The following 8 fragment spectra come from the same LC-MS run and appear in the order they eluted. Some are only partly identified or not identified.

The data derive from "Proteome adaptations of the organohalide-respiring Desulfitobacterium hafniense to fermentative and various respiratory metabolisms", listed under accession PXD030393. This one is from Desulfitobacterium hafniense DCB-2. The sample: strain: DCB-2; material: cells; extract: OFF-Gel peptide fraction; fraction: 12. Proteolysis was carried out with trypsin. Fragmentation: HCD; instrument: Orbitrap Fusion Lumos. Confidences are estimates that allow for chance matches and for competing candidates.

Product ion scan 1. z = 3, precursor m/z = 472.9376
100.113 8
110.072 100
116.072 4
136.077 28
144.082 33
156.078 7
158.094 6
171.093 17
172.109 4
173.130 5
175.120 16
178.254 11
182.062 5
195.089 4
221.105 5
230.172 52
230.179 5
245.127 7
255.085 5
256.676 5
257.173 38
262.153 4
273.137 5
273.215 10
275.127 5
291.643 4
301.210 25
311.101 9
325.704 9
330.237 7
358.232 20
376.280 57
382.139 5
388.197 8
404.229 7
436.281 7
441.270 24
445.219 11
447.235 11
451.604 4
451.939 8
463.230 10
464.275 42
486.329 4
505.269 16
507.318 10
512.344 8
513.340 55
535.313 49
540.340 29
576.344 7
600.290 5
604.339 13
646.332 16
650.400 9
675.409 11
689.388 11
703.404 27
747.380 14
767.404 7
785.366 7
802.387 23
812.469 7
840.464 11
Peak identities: y1+ (376.280); y2+ (513.340); y2++ (257.173); y3+ (650.400); y3++ (325.704); b1+ (358.232); b2+ (505.269); b3+ (604.339); b4+ (767.404); b2-CH4SO+ (441.270); b3-CH4SO+ (540.340); b4-CH4SO+ (703.404); b5-CH4SO+ (840.464); a1+ (330.237); a3+ (576.344); prec-CH4SO+++ (451.604); imm H (110.072); imm Y (136.077); whole tag (230.172)
Top candidate: [TMT6plex]-QM[Oxidation]VYHHK[TMT6plex]
Confidence in the match: 99%
Modifications: a TMT 6/10/11-plex tag on the N-terminus, oxidation on M2 and a TMT 6/10/11-plex tag on K7
Matched intensity: 52%
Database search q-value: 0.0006
Observed mass: 1415.791 Da

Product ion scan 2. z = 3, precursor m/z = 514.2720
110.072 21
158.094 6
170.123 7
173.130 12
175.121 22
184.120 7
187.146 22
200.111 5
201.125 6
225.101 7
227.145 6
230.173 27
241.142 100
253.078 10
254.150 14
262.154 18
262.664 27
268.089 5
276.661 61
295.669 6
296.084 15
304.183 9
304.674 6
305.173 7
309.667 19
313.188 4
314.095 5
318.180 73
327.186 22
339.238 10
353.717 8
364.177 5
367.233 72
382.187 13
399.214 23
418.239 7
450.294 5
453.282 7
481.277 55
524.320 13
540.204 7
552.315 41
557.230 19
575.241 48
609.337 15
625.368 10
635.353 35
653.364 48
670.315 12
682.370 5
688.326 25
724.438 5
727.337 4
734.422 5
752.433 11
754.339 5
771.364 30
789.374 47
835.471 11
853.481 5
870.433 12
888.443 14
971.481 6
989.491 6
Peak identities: y1+ (175.121); y2+ (262.154); y4+ (575.241); y5+ (688.326); y6+ (789.374); y7+ (888.443); y8+ (989.491); b1+ (367.233); b1++ (184.120); b2+ (481.277); b2++ (241.142); b3+ (552.315); b3++ (276.661); b4+ (653.364); b4++ (327.186); b5+ (752.433); b6+ (853.481); y1-NH3+ (158.094); y4-H2O+ (557.230); y5-H2O+ (670.315); y6-H2O+ (771.364); y7-H2O+ (870.433); y8-H2O+ (971.481); b4-H2O+ (635.353); b4-H2O++ (318.180); b5-H2O+ (734.422); b6-H2O+ (835.471); b6-H2O++ (418.239); a1+ (339.238); a2+ (453.282); a3+ (524.320); a4+ (625.368); a5+ (724.438); int(TV-CO) (173.130); int(TV) (201.125); int(C[Carbamidomethyl]H[Oxidation]) (314.095); imm H (110.072); whole tag (230.173)
Top candidate: [TMT6plex]-HNATVTIC[Carbamidomethyl]H[Oxidation]SR
Confidence in the match: 70%
Observed mass: 1539.794 Da

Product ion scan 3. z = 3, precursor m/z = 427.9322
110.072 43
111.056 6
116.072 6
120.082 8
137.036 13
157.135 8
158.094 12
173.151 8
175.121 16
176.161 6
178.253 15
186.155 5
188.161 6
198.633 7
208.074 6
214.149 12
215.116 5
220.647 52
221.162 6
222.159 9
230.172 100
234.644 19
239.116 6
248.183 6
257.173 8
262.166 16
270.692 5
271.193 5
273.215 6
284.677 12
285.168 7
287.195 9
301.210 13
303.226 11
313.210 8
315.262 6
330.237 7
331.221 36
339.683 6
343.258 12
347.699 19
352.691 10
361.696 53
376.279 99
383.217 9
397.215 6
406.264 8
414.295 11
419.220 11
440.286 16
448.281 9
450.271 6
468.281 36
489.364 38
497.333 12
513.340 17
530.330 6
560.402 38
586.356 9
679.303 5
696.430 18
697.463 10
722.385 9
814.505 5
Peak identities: y1+ (376.279); y2+ (489.364); y3+ (560.402); y5+ (814.505); b1+ (331.221); b2+ (468.281); b2++ (234.644); b3++ (285.168); b4+ (722.385); b4++ (361.696); b5++ (397.215); y4-NH3+ (696.430); b2-H2O+ (450.271); b4-H2O++ (352.691); a1+ (303.226); a2+ (440.286); int(HT) (239.116); imm H (110.072); whole tag (230.172)
Top candidate: [TMT6plex]-THTH[Oxidation]ALK[TMT6plex]
Confidence in the match: 70%
Observed mass: 1280.775 Da

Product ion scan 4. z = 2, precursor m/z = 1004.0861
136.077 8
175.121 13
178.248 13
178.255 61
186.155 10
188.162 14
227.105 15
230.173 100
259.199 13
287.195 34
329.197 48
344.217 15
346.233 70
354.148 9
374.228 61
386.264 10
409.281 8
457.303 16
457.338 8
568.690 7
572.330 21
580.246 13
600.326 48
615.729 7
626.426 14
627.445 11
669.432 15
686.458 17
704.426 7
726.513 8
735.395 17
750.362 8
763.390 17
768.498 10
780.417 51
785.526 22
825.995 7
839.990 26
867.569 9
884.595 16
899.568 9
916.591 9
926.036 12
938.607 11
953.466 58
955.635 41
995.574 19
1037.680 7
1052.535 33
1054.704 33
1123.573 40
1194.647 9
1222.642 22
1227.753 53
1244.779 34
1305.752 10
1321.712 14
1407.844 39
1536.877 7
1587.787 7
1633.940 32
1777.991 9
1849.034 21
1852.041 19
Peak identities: y1+ (175.121); y3+ (329.197); y4+ (686.458); y5+ (785.526); y6+ (884.595); y7+ (955.635); y8+ (1054.704); y9+ (1244.779); y10+ (1407.844); y10++ (704.426); y11+ (1536.877); y12+ (1633.940); b1+ (287.195); b2+ (374.228); b4+ (600.326); b5+ (763.390); b6+ (953.466); b7+ (1052.535); b8+ (1123.573); b9+ (1222.642); b10+ (1321.712); b11++ (839.990); y4-NH3+ (669.432); y5-NH3+ (768.498); y6-NH3+ (867.569); y7-NH3+ (938.607); y8-NH3+ (1037.680); y9-NH3+ (1227.753); a1+ (259.199); a2+ (346.233); a4+ (572.330); a5+ (735.395); a9+ (1194.647); prec-NH3++ (995.574); int(PE) (227.105); int(YW[Trp->Kynurenin]) (354.148); int(VK[TMT6plex]) (457.338); int(PEYW[Trp->Kynurenin]) (580.246); int(AVVK[TMT6plex]) (627.445); imm Y (136.077); whole tag (230.173)
Top candidate: [TMT6plex]-GSPEYW[Trp->Kynurenin]VAVVK[TMT6plex]PGR
Confidence in the match: 90%
Modifications: a TMT 6/10/11-plex tag on the N-terminus, oxidation to kynurenine on W6 and a TMT 6/10/11-plex tag on K11
Matched intensity: 76%
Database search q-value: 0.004
Observed mass: 2006.158 Da

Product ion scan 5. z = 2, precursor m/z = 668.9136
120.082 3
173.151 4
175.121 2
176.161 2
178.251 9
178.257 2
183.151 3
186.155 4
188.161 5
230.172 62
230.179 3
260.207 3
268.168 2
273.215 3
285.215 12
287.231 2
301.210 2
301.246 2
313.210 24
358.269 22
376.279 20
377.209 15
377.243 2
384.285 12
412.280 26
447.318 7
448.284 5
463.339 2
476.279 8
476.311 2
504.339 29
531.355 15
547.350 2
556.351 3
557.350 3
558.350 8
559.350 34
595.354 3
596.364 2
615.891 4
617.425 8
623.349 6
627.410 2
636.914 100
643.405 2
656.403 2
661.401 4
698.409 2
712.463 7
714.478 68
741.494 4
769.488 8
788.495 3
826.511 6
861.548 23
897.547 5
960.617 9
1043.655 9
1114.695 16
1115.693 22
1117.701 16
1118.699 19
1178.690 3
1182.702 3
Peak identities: y1+ (376.279); y2+ (447.318); y3+ (504.339); y4+ (617.425); y5+ (714.478); y6+ (861.548); y7+ (960.617); b1+ (377.209); b2+ (476.279); b3+ (623.349); y1-H2O+ (358.269); b2-CH4SO+ (412.280); b3-CH4SO+ (559.350); b4-CH4SO+ (656.403); b5-CH4SO+ (769.488); b6-CH4SO+ (826.511); b7-CH4SO+ (897.547); a2+ (448.284); a3+ (595.354); prec-CH4SO++ (636.914); int(PLG) (268.168); imm F (120.082); whole tag (230.172)
Top candidate: [TMT6plex]-M[Oxidation]VFPLGAK[TMT6plex]
Confidence in the match: 99%
Modifications: a TMT 6/10/11-plex tag on the N-terminus, oxidation on M1 and a TMT 6/10/11-plex tag on K8
Matched intensity: 65%
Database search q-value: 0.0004
Observed mass: 1335.813 Da

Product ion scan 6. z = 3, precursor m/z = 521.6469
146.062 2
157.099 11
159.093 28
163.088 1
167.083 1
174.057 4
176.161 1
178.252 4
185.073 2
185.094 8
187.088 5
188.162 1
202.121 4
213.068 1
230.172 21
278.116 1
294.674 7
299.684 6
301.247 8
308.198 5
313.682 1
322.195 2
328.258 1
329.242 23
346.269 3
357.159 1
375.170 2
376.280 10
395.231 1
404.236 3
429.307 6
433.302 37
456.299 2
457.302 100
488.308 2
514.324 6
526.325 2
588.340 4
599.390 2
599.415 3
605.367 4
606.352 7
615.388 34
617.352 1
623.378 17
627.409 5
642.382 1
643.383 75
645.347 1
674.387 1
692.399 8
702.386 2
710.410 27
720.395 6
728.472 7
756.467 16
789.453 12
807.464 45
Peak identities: y1+ (376.280); y2+ (433.302); y3+ (623.378); y4+ (710.410); y5+ (807.464); y5++ (404.236); b1+ (329.242); b2+ (457.302); b3+ (643.383); b4+ (756.467); y3-H2O+ (605.367); y3-NH3+ (606.352); y4-H2O+ (692.399); y5-H2O+ (789.453); y5-H2O++ (395.231); a1+ (301.247); a2+ (429.307); a3+ (615.388); a4+ (728.472); int(PS-CO) (157.099); int(PS-H2O) (167.083); int(PS) (185.094); int(SW[Trp->Kynurenin]) (278.116); int(PSW[Trp->Kynurenin]-H2O) (357.159); int(PSW[Trp->Kynurenin]) (375.170); imm W (159.093); whole tag (230.172)
Top candidate: [TMT6plex]-VQWIPSW[Trp->Kynurenin]GK[TMT6plex]
Confidence in the match: 90%
Modifications: a TMT 6/10/11-plex tag on the N-terminus, oxidation to kynurenine on W7 and a TMT 6/10/11-plex tag on K9
Matched intensity: 85%
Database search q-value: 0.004
Observed mass: 1561.919 Da

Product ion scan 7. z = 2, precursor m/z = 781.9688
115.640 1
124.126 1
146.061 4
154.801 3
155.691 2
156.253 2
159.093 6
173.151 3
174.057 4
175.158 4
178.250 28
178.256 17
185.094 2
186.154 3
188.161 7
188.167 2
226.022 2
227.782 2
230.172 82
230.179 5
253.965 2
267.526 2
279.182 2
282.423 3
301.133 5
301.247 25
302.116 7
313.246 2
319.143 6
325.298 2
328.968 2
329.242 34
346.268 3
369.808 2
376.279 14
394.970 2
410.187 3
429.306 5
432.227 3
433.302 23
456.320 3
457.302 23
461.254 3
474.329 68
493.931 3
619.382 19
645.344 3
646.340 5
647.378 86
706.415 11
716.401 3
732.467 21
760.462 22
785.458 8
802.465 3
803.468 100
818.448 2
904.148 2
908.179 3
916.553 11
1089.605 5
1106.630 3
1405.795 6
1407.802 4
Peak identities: y1+ (376.279); y2+ (433.302); y3+ (619.382); y4+ (706.415); y5+ (803.468); y6+ (916.553); y7+ (1106.630); b1+ (329.242); b2+ (457.302); b3+ (647.378); b4+ (760.462); y5-H2O+ (785.458); y7-NH3+ (1089.605); a1+ (301.247); a2+ (429.306); a4+ (732.467); int(PS) (185.094); int(QW[Trp->Kynurenin]) (319.143); int(QW[Trp->Kynurenin]I) (432.227); imm W (159.093); whole tag (230.172)
Top candidate: [TMT6plex]-VQW[Trp->Kynurenin]IPSWGK[TMT6plex]
Confidence in the match: 90%
Modifications: a TMT 6/10/11-plex tag on the N-terminus, oxidation to kynurenine on W3 and a TMT 6/10/11-plex tag on K9
Matched intensity: 68%
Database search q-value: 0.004
Observed mass: 1561.923 Da

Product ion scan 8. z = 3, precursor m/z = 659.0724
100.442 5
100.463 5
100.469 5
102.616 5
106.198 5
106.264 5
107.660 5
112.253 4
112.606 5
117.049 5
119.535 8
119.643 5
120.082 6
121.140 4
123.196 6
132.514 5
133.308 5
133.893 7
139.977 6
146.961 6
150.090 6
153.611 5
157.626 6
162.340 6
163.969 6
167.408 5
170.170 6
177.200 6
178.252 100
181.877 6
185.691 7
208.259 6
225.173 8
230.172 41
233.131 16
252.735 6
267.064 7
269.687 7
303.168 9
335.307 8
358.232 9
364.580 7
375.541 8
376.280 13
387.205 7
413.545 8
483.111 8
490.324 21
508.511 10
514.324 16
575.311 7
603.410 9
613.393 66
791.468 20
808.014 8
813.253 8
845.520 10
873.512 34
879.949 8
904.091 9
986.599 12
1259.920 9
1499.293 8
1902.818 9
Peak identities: y1+ (376.280); y2+ (490.324); y3+ (603.410); b1+ (358.232); b3+ (514.324); b4+ (613.393); b6+ (873.512); b7+ (986.599); a6+ (845.520); whole tag (230.172)
Top candidate: [TMT6plex]-QVGVPYIVVWLNK[TMT6plex] selected as M+2
Confidence in the match: 90%
Modifications: a TMT 6/10/11-plex tag on the N-terminus and a TMT 6/10/11-plex tag on K13
Matched intensity: 33%
Observed mass: 1974.195 Da (M+2 peak)